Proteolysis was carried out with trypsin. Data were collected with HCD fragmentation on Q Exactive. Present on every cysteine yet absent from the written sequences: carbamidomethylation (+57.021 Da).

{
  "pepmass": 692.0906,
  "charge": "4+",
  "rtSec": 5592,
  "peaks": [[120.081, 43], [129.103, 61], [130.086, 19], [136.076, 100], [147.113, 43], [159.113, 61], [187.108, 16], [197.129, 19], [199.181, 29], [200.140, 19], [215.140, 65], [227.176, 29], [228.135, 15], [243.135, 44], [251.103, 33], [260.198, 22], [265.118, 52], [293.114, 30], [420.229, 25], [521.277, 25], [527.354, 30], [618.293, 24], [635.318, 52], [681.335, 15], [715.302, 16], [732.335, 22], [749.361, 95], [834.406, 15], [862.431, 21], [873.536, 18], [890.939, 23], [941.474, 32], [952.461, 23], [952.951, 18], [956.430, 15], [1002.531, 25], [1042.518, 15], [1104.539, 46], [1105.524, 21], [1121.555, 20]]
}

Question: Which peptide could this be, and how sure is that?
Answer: LELDRENAYKELEDANINNTCLK, near certain

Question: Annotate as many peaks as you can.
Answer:
| m/z | ion |
|---|---|
| 147.11 | y1+ |
| 260.20 | y2+ |
| 420.23 | y3+ |
| 521.28 | y4+ |
| 635.32 | y5+ |
| 749.36 | y6+ |
| 862.43 | y7+ |
| 243.14 | b2+ |
| 941.47 | b8+ |
| 1104.54 | b9+ |
| 681.34 | b11++ |
| 952.46 | b16++ |
| 129.10 | y1-H2O+ |
| 130.09 | y1-NH3+ |
| 618.29 | y5-NH3+ |
| 732.34 | y6-NH3+ |
| 215.14 | a2+ |
| 200.14 | internal-NI-CO |
| 228.14 | internal-NI |
| 136.08 | Y immonium |

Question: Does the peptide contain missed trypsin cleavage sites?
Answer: The missed-cleavage count is 2, with no cut after R5 and K10.

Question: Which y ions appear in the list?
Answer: y1, y2, y3, y4, y5, y6 and y7.

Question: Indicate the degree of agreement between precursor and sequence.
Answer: Calculated m/z: 692.0907; error: -0.2 ppm.

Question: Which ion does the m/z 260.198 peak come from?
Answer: m/z 260.198 = y2+; the last 2 residues (LK), charge 1+.